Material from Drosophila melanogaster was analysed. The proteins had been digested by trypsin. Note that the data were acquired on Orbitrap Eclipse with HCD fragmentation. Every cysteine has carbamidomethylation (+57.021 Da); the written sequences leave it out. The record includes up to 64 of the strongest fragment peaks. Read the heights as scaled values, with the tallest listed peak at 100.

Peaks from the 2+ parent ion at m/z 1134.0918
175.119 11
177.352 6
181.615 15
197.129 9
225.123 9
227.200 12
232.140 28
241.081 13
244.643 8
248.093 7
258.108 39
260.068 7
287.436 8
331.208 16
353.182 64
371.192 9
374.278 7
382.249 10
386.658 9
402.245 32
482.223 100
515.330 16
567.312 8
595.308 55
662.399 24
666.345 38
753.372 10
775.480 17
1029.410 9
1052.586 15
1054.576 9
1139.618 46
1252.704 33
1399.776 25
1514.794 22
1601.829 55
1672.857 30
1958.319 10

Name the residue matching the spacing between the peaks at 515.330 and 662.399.
The gap is 147.069, which matches phenylalanine (F), residue mass 147.068.

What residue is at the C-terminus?
R = arginine.

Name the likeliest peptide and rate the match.
[-17.0265]-QIQELASDFLSNYIFLAVGR (high)

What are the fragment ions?
175.119: y1; 197.129: a2; 225.123: b2; 232.140: y2; 258.108: int. QE; 331.208: y3; 353.182: b3; 371.192: int. IQE; 402.245: y4; 482.223: b4; 515.330: y5; 567.312: a5; 595.308: b5; 662.399: y6; 666.345: b6; 753.372: b7; 775.480: y7; 1052.586: y9; 1139.618: y10; 1252.704: y11; 1399.776: y12; 1514.794: y13; 1601.829: y14; 1672.857: y15

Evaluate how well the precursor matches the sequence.
+2.5 ppm, based on a calculated m/z of 1134.0890.

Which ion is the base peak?
mz=482.223; ion=b4; description=the first 4 residues (QIQE), charge 1+

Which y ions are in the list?
y1, y2, y3, y4, y5, y6, y7, y9, y10, y11, y12, y13, y14 and y15.

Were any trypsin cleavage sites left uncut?
No missed sites.